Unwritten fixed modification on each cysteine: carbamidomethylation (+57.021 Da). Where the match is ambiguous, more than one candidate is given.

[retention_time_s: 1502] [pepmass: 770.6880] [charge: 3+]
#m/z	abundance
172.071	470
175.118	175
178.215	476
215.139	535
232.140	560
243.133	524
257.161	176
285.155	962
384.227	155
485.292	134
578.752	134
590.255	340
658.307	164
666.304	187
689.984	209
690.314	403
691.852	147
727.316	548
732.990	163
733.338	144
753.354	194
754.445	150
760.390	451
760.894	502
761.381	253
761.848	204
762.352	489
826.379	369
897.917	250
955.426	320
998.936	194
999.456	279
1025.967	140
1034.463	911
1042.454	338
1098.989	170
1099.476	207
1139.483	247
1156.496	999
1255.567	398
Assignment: LEASDCDHQQNSPTLERPGR, probability 99%
Mods: only the fixed ones | Formula: C92H148N32O36S | Monoisotopic mass: 2309.0455 Da | Matched intensity: 38% | Bonds covered: 10 of 19 | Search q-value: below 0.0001 | Organism: Homo sapiens | Neutral mass: 2309.042 Da | Order taken from the database: C6-D7, Q9-E16, R17-P18
Peak annotations: y1 175.118; a2 215.139; y2 232.140; b2 243.133; y4 485.292; y17 3+ 666.304; y12 2+ 691.852; y19 3+ 732.990; y13 2+ 760.390; y13 2+ M+1 760.894; y15 2+ 897.917; y16 2+ 955.426; y17 2+ 998.936; y18 2+ 1034.463; y19 2+ 1098.989

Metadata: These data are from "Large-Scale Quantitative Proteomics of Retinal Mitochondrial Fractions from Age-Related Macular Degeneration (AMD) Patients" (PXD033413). Material from Homo sapiens was analysed. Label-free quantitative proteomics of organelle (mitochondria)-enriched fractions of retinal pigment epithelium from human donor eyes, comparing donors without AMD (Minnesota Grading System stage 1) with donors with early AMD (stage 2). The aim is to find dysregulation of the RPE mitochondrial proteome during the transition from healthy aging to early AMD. Experimental condition: material: retinal pigment epithelium, organelle-enriched fraction; clinical group: no AMD (Minnesota Grading System stage 1). Protease: trypsin. Tandem mass spectra were obtained on Orbitrap Fusion Lumos.